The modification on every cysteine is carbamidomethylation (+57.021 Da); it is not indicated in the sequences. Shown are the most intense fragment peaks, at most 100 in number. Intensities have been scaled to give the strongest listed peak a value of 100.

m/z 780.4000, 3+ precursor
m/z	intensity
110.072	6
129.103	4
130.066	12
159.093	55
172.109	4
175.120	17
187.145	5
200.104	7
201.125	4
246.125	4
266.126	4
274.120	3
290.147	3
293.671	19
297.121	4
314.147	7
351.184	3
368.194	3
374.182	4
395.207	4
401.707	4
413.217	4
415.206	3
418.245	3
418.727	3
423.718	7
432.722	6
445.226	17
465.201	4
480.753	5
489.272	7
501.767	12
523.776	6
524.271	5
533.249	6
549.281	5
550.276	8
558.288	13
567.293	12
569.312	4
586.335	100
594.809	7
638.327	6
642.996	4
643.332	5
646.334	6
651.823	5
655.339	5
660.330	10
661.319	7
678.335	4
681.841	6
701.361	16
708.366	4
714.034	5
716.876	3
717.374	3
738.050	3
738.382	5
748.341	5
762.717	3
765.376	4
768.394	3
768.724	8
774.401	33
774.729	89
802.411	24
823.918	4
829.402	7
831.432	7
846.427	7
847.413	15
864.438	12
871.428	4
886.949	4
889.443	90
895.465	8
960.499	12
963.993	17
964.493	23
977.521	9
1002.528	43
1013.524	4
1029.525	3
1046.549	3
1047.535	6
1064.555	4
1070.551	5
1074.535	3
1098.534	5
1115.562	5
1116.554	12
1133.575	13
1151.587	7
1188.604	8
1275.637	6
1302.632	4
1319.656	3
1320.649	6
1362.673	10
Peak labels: 175.12 -> y1 +R | 290.15 -> y2 +D | 418.25 -> y3 +K | 586.34 -> y5 +PA | 293.67 -> y5^2 | 701.36 -> y6 +D | 351.18 -> y6^2 | 802.41 -> y7 +T | 401.71 -> y7^2 | 889.44 -> y8 +S | 445.23 -> y8^2 | 1002.53 -> y9 +L | 501.77 -> y9^2 | 1188.60 -> y10 +W | 594.81 -> y10^2 | 1275.64 -> y11 +S | 638.33 -> y11^2 | 1362.67 -> y12 +S | 681.84 -> y12^2 | 738.38 -> y13^2 +I | 831.43 -> y15^2 +SV | 895.47 -> y16^2 +Q | 963.99 -> y17^2 +H | 1013.52 -> y18^2 +V | 1070.55 -> y19^2 +N | 714.03 -> y19^3 | 200.10 -> b2 +QA | 314.15 -> b3 +N | 413.22 -> b4 +V | 550.28 -> b5 +H | 678.34 -> b6 +Q | 864.44 -> b8 +SV | 432.72 -> b8^2 | 977.52 -> b9 +I | 1064.56 -> b10 +S | 1151.59 -> b11 +S | 569.31 -> y5-NH3 | 871.43 -> y8-H2O | 886.95 -> y16-NH3^2 | 297.12 -> b3-NH3 | 395.21 -> b4-H2O | 533.25 -> b5-NH3 | 660.33 -> b6-H2O | 748.34 -> b7-NH3 | 374.18 -> b7-H2O^2 | 846.43 -> b8-H2O | 847.41 -> b8-NH3 | 423.72 -> b8-H2O^2 | 960.50 -> b9-NH3 | 480.75 -> b9-NH3^2 | 1046.55 -> b10-H2O | 1047.54 -> b10-NH3 | 523.78 -> b10-H2O^2 | 524.27 -> b10-NH3^2 | 1133.58 -> b11-H2O | 567.29 -> b11-H2O^2 | 1319.66 -> b12-H2O | 1320.65 -> b12-NH3 | 716.88 -> b13-H2O^2 | 717.37 -> b13-NH3^2 | 1074.54 -> b20-NH3^2 | 172.11 -> a2 | 774.40 -> precursor-H2O^3 | 774.73 -> precursor-NH3^3 | 201.13 -> internal-IS | 246.13 -> internal-SW-CO | 266.13 -> internal-HQ | 274.12 -> internal-SW | 110.07 -> imm H | 159.09 -> imm W | 964.49 -> y17^2 iso1
Top candidate: QANVHQSVISSWLSTDPAKDR (high)
Elemental formula: C100H159N31O34
Monoisotopic mass: 2338.1666 Da
Explained intensity: 85%
From protein: Nucleoporin Nup43 (NUP43, Q8NFH3)
Location: 319-339

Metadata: Sample from Homo sapiens. MS2 fragmentation method: HCD.